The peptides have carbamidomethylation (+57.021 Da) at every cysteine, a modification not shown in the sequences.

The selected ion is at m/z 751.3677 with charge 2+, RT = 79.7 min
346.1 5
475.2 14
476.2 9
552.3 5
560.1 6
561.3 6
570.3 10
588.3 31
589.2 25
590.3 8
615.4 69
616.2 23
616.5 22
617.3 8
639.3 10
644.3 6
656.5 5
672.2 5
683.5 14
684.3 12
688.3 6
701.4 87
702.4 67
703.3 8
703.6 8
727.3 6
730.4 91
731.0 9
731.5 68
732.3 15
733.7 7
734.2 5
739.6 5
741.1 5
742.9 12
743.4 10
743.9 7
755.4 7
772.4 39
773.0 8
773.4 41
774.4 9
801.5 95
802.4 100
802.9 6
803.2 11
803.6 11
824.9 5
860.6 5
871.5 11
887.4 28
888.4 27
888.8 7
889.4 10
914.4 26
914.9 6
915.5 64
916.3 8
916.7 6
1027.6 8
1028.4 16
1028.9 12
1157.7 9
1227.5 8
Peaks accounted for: 615.4 y5, 730.4 y6, 801.5 y7, 914.4 y8, 1027.6 y9, 346.1 b3, 475.2 b4, 588.3 b5, 701.4 b6, 772.4 b7, 887.4 b8, 570.3 b5-H2O, 755.4 b7-NH3, 616.2 y5 iso1
Hits:
* TDEELLADPELTR: 99%
Molecular formula: C63H104N16O26
Monoisotopic mass: 1500.7308 Da
Share of listed intensity explained: 41%
From protein: aspartate--tRNA ligase (AB1Y20_009852, A0AB34K1K9)
Species: Prymnesium parvum
Residues whose order the peaks leave open: T1-E3, P9-R13

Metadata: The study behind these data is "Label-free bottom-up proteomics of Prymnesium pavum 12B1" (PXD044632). Sample organism: Prymnesium parvum. Conditions of this sample: strain: 12B1; material: lyophilized cell pellet; extract: tryptic peptides (urea/SDS lysate). Digested with trypsin. Which instrument and fragmentation? Orbitrap Fusion and CID. Fragment tolerance: 0.5 m/z.